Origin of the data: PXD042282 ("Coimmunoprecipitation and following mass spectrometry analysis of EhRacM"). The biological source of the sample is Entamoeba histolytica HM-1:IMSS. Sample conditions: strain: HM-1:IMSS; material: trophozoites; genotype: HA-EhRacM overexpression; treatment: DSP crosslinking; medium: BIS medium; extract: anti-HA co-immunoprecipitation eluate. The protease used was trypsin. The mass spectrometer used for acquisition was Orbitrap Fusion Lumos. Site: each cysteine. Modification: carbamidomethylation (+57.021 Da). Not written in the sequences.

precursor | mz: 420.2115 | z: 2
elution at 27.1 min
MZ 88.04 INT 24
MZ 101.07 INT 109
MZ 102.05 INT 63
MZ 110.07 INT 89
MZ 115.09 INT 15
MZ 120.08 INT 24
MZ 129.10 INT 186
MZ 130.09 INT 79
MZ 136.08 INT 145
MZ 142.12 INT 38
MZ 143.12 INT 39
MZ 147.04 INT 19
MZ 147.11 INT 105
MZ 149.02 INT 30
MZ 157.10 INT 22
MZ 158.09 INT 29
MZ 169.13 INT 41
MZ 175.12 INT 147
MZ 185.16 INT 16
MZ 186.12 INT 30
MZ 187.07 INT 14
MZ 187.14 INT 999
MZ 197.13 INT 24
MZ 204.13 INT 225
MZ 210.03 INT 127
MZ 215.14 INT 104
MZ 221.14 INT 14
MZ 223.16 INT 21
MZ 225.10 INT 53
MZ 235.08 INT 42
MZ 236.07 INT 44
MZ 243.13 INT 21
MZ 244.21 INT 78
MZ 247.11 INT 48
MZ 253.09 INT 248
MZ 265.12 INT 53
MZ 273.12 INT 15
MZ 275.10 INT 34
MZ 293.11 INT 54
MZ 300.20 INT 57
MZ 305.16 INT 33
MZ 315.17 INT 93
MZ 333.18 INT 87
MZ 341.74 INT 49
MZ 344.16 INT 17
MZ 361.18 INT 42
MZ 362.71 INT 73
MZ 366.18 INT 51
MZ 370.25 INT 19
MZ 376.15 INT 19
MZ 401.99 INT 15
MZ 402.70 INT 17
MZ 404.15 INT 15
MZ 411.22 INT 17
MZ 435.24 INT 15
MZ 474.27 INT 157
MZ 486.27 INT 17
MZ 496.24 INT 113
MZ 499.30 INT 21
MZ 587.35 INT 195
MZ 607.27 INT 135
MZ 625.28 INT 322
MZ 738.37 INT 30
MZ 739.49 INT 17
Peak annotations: y1+ = 147.11; y2+ = 204.13; y3+ = 333.18; y4+ = 496.24; y5+ = 625.28; y6+ = 738.37; b2+ = 215.14; y1-H2O+ = 129.10; y1-NH3+ = 130.09; y2-H2O+ = 186.12; y3-H2O+ = 315.17; y5-H2O+ = 607.27; b2-H2O+ = 197.13; a2+ = 187.14; int(EG) = 187.07; int(IE) = 243.13; int(EY-CO) = 265.12; int(EY-H2O) = 275.10; int(EY) = 293.11; imm(E) = 102.05; imm(Y) = 136.08
Proposed sequence: TIEYEGK - almost certain
Mods: none
Monoisotopic mass: 838.4072 Da
Explained intensity: 57%
Backbone bonds with an ion: 6 of 6
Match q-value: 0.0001
Protein: Rab family GTPase (EHI_161030, C4M2S0)
Neutral mass: 838.408 Da